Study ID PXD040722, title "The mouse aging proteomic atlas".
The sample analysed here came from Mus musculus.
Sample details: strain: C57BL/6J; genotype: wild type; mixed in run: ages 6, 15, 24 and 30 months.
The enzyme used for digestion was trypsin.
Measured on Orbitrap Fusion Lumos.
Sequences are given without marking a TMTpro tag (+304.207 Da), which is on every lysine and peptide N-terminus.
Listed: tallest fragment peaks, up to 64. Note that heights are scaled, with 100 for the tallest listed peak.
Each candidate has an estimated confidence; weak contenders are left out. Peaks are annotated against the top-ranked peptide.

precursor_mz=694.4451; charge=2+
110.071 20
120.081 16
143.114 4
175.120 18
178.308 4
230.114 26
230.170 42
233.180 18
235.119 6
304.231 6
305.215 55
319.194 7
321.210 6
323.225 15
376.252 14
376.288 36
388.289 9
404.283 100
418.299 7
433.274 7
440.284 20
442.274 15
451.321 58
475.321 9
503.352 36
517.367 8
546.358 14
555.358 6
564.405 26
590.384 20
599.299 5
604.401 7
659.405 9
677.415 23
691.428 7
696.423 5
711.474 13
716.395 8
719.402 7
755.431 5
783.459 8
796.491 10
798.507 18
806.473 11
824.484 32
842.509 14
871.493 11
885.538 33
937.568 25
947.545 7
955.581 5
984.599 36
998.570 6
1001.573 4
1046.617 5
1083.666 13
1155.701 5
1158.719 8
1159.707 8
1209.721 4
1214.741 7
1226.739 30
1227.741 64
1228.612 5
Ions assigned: [(451.321, "y1 +K"), (564.405, "y2 +L"), (711.474, "y3 +F"), (798.507, "y4 +S"), (885.538, "y5 +S"), (984.599, "y6 +V"), (404.283, "b1 +V"), (503.352, "b2 +V"), (590.384, "b3 +S"), (677.415, "b4 +S"), (824.484, "b5 +F"), (937.568, "b6 +L"), (659.405, "b4-H2O"), (806.473, "b5-H2O"), (376.288, "a1"), (796.491, "a5"), (120.081, "imm F"), (305.215, "tag ion")]
First choice: VVSSFLK
Conf.: high, 99%
Monoisotopic mass: 1386.8732 Da
Share of listed intensity explained: 51%
Backbone bonds with an ion: 6 of 6
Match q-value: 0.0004
Source protein: Sodium-dependent phosphate transport protein 2C (Slc34a3, Q80SU6)
Residues: 68-74
Protein's organism: Mus musculus
Observed mass: 1386.876 Da
Order not fixed by the main ion series: none